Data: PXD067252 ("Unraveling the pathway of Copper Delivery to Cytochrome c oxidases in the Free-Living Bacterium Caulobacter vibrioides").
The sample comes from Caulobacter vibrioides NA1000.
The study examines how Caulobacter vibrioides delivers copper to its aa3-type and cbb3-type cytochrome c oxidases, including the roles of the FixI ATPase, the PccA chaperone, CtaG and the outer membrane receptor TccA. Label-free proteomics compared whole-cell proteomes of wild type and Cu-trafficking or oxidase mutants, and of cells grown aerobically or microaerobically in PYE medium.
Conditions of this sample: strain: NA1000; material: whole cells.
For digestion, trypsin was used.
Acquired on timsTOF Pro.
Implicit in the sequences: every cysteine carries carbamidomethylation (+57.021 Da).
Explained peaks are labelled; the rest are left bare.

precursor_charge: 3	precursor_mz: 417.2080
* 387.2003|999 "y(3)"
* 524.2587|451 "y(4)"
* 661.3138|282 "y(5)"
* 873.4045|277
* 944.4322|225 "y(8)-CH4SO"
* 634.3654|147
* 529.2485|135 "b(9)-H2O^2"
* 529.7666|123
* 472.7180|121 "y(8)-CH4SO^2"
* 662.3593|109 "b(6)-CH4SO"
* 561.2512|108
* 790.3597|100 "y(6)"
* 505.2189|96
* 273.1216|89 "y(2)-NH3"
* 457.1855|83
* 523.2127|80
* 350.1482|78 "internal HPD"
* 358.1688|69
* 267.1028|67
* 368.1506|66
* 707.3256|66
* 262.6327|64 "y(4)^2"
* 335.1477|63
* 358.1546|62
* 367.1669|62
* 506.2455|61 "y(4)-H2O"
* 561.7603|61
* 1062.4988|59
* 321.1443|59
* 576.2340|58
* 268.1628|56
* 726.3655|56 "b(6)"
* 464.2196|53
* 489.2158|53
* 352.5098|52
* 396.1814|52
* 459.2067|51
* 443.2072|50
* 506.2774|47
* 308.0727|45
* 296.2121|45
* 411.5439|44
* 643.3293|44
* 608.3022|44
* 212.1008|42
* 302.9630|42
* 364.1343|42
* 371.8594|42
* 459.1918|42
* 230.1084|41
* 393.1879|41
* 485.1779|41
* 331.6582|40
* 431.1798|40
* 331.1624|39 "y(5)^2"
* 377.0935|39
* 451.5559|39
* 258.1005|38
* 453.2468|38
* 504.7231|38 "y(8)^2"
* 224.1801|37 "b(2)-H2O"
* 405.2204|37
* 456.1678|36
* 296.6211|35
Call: KLAM(ox)EHHPDR (99%)
Mods: oxidation on M4 | Chemical formula: C52H84N18O16S | Theoretical neutral mass: 1248.6033 Da | Mass error: -0.9 ppm | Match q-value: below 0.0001 | Protein match: Chaperone protein DnaJ (dnaJ, P22305) | Residues: 25-34 | Precursor neutral mass: 1248.602 Da | Residues the ladder does not order: K1-L2, A3-M4, P8-R10